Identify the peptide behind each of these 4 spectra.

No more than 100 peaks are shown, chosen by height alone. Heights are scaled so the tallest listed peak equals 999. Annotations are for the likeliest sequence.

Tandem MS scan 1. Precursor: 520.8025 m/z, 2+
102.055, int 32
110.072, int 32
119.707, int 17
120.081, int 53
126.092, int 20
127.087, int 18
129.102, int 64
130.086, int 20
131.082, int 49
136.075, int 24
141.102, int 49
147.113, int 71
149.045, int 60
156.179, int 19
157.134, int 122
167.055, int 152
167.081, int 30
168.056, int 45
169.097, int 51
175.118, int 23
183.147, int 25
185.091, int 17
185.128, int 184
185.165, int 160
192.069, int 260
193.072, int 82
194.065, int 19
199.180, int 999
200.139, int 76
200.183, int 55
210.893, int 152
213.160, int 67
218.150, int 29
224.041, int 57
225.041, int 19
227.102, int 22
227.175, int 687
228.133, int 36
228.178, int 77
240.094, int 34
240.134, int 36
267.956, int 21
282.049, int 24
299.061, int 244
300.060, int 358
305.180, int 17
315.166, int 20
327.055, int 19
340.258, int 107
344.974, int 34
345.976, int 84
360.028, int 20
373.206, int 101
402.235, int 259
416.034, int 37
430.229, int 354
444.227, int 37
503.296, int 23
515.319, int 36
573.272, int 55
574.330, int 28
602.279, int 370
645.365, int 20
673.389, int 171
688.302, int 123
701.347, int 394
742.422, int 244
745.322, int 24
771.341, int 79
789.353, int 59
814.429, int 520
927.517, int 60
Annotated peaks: 147.11 (y1), 373.21 (y3), 430.23 (y4), 602.28 (y6), 701.35 (y7), 814.43 (y8), 927.52 (y9), 227.18 (b2), 340.26 (b3), 129.10 (y1-H2O), 130.09 (y1-NH3), 199.18 (a2), 185.17 (LV-CO internal), 213.16 (LV internal), 227.10 (PE internal), 102.06 (imm. E), 200.18 (a2 13C), 228.18 (b2 13C)
Top hit: LLLVGDGPEK
Probability: 0.99
Runners-up: none
Mass error: -0.9 ppm; From protein: N-acetyl-alpha-D-glucosaminyl L-malate synthase (bshA, P42982); Position in protein: 232-241; Protein's organism: Bacillus subtilis; Measured neutral mass: 1039.590 Da; Order not shown by the fragments: G5-D6, P8-E9

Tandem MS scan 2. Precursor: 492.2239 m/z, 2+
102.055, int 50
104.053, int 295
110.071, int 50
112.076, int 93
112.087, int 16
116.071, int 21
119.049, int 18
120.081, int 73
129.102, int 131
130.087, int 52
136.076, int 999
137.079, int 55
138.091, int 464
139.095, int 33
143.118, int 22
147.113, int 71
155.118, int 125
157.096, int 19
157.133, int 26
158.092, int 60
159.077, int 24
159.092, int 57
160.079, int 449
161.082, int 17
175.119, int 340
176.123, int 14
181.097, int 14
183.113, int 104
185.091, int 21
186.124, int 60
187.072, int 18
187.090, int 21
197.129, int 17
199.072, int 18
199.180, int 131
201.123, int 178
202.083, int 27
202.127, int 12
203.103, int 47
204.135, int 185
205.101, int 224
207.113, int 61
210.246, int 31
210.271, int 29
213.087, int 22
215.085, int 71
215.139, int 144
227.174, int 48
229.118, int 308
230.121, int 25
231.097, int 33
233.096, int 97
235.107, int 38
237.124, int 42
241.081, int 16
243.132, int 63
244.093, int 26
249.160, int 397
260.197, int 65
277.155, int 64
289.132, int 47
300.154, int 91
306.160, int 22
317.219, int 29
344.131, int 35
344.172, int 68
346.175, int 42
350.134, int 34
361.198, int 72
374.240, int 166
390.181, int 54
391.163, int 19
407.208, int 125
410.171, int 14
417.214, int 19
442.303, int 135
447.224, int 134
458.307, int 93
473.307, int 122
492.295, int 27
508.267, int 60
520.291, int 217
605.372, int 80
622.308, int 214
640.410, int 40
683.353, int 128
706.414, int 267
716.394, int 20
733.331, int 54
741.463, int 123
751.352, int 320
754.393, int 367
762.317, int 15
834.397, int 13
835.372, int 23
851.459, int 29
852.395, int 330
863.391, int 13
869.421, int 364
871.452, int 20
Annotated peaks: 175.12 (y1), 361.20 (y2), 508.27 (y3), 622.31 (y4), 751.35 (y5), 852.40 (y6), 233.10 (b2), 158.09 (y1-NH3), 344.17 (y2-NH3), 834.40 (y6-H2O), 835.37 (y6-NH3), 215.09 (b2-H2O), 344.13 (b3-H2O), 205.10 (a2), 391.16 (ENF internal), 102.06 (imm. E), 104.05 (imm. M), 112.09 (imm. R-NH3), 120.08 (imm. F), 159.09 (imm. W), 176.12 (y1 13C)
Top hit: MTENFWR
Probability: 0.99
Runners-up: none
Mass error: +0.2 ppm; From protein: Probable tRNA-dihydrouridine synthase 2 (dus2, O31546); Position in protein: 1-7; Protein's organism: Bacillus subtilis; Measured neutral mass: 982.433 Da; Order not shown by the fragments: none

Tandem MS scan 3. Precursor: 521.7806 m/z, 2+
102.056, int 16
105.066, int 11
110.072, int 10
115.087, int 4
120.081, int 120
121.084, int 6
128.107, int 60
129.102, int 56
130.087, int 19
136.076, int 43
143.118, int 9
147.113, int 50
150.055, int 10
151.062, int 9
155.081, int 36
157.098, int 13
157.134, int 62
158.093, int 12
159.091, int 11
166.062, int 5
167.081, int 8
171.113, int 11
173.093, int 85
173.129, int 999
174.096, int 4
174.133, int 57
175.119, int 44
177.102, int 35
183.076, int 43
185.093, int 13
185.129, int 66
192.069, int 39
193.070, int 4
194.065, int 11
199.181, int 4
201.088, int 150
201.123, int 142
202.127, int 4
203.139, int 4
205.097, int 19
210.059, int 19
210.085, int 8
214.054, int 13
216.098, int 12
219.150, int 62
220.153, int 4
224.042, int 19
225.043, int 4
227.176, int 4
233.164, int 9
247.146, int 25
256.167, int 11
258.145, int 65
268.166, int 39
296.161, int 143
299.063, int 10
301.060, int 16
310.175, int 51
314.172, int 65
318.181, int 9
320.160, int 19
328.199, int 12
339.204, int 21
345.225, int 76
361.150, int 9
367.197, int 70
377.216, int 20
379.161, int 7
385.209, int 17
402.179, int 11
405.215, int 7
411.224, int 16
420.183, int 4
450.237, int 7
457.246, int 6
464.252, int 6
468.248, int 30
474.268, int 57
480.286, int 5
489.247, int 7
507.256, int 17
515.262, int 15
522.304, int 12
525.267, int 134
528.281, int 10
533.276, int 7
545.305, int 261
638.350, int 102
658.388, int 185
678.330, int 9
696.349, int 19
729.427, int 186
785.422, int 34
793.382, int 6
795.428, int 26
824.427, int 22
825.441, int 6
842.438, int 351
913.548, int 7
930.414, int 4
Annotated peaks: 147.11 (y1), 310.18 (y2), 411.22 (y3), 468.25 (y4), 525.27 (y5), 638.35 (y6), 785.42 (y7), 842.44 (y8), 201.12 (b2), 258.15 (b3), 405.22 (b4), 129.10 (y1-H2O), 130.09 (y1-NH3), 450.24 (y4-H2O), 507.26 (y5-H2O), 824.43 (y8-H2O), 173.13 (a2), 377.22 (a4), 143.12 (IG-CO internal), 171.11 (IG internal), 177.10 (GF-CO internal), 205.10 (GF internal), 216.10 (GGT internal), 318.18 (IGF internal), 379.16 (GGTY internal), 120.08 (imm. F), 136.08 (imm. Y), 121.08 (imm. F 13C), 174.13 (a2 13C), 202.13 (b2 13C)
Top hit: SIGFIGGTYK
Probability: 0.99
Runners-up: none
Mass error: -2.7 ppm; From protein: HTH-type transcriptional regulator GanR (ganR, O07008); Position in protein: 171-180; Protein's organism: Bacillus subtilis; Measured neutral mass: 1041.547 Da; Order not shown by the fragments: S1-I2

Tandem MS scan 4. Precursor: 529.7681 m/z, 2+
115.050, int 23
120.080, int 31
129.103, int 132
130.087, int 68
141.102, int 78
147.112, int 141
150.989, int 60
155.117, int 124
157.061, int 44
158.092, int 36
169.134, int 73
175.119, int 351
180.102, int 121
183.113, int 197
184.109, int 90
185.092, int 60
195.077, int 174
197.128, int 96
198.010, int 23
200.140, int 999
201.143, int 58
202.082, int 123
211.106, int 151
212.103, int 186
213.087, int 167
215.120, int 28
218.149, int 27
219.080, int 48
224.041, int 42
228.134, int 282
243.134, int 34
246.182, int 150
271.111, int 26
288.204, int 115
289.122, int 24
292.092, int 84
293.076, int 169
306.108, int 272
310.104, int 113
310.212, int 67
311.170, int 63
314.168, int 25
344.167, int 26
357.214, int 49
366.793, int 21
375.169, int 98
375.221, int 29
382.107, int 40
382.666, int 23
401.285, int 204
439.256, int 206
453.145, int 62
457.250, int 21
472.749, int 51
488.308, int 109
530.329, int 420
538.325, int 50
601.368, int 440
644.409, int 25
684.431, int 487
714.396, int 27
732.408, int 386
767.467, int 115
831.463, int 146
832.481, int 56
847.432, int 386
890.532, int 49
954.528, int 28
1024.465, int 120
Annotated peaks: 175.12 (y1), 288.20 (y2), 401.29 (y3), 601.37 (y5), 732.41 (y6), 847.43 (y7), 472.75 (y8(2+)), 212.10 (b2), 158.09 (y1-NH3), 714.40 (y6-H2O), 195.08 (b2-NH3), 310.10 (b3-NH3), 184.11 (a2)
Top hit: NPDMAELIR
Probability: 0.99
Runners-up: none
Mass error: -0.9 ppm; From protein: Argininosuccinate lyase (argH, O34858); Position in protein: 285-293; Protein's organism: Bacillus subtilis; Measured neutral mass: 1057.522 Da; Order not shown by the fragments: A5-E6

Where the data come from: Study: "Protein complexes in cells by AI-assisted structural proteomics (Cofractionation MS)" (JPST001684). Organism: Bacillus subtilis subsp. subtilis str. 168. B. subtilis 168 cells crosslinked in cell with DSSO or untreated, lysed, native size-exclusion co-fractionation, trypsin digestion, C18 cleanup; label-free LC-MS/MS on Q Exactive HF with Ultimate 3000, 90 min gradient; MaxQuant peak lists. Proteins were subjected to digestion with trypsin.